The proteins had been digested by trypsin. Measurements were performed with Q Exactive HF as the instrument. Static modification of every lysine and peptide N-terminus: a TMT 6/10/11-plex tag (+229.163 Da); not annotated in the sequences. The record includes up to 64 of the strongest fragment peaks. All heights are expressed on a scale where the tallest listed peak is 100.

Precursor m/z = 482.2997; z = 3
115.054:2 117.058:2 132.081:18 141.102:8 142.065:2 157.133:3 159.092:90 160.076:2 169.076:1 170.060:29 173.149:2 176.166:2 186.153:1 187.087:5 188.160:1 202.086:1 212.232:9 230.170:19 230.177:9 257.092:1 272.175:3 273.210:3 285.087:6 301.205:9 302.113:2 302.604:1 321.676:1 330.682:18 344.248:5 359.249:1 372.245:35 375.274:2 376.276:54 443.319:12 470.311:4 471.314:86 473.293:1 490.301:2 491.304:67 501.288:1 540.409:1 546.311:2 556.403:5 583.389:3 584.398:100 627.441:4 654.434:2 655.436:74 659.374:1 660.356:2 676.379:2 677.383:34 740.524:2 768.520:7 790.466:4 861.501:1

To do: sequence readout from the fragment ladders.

Precursor: m/z 482.2997; charge: 3+; neutral mass: 1443.877 Da.

We read the y series from the C-terminus, starting from water plus a proton (19.018):
y1 376.276: +357.258 = K(+229.16)
y2 491.304: +115.028 = D
y3 677.383: +186.079 = W
y4 790.466: +113.083 = L/I
y5 861.501: +71.035 = A
Subtract the last y ion from the whole peptide (MH+): 583.38 = an unread stretch

b ions in order from the N-terminus, measured from a proton (1.007):
b1 301.205: +300.198 = A with the terminal +229.16
b2 372.245: +71.040 = A
b3 471.314: +99.069 = V
b4 584.398: +113.084 = L/I
b5 655.436: +71.038 = A
b6 768.520: +113.084 = L/I
End of the b ladder to MH+ - H2O: 658.35 = an unread stretch

Match: AAVLALWDK, calculated mass 1443.886 Da. Caveat: nothing in these steps tells L from I.

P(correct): 0.99
Fragment matches: 159.092: imm W, 230.170: intact tag, 273.210: a1, 301.205: b1, 302.113: WD internal, 330.682: y3-NH3²⁺, 344.248: a2, 359.249: y1-NH3, 372.245: b2, 376.276: y1, 443.319: a3, 471.314: b3, 473.293: y2-H2O, 491.304: y2, 556.403: a4, 584.398: b4, 627.441: a5, 655.436: b5, 659.374: y3-H2O, 660.356: y3-NH3, 677.383: y3, 740.524: a6, 768.520: b6, 790.466: y4, 861.501: y5